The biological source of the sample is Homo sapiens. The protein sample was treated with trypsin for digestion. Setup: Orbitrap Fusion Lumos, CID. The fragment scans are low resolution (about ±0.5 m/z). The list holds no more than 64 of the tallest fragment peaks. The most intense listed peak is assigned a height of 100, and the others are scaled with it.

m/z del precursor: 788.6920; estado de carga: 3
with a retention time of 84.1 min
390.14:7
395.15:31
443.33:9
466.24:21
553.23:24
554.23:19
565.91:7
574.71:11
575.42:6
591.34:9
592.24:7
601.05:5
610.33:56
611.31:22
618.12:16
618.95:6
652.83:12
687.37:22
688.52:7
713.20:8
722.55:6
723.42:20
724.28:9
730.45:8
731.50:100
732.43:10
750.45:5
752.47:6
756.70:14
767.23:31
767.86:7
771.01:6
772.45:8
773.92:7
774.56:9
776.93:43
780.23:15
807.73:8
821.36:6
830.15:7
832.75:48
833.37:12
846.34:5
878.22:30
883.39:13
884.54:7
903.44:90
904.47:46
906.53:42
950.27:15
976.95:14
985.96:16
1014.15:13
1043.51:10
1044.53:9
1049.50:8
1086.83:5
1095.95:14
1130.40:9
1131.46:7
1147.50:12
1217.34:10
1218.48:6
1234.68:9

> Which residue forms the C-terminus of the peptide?
Arginine (R).

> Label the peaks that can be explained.
395.15	y(3) +GYR
466.24	y(4) +A
553.23	y(5) +S
610.33	y(6) +G
723.42	y(7) +I
883.39	y(8) +C[+57.0215]
1043.51	y(9) +C[+57.0215]
1130.40	y(10) +S
565.91	y(10)++
731.50	y(13)++ +PFS
390.14	b(1) +[+229.1629]-C[+57.0215]
687.37	b(4) +PSL
903.44	b(6) +SE
1147.50	b(8) +PF
1234.68	b(9) +S
618.12	b(9)++
821.36	b(12)++ +SC[+57.0215]C[+57.0215]
878.22	b(13)++ +I
906.53	b(14)++ +G
1014.15	b(17)++ +SAG
1095.95	b(18)++ +Y
611.31	y(6) iso1
688.52	b(4) iso1
724.28	y(7) iso1
884.54	y(8) iso1
904.47	b(6) iso1
1131.46	y(10) iso1

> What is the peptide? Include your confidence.
[+229.1629]-C[+57.0215]PSLSEPFSSC[+57.0215]C[+57.0215]IGSAGYR (99%)

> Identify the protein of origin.
Neurobeachin-like protein 2 (NBEAL2, Q6ZNJ1), residues 712 to 730.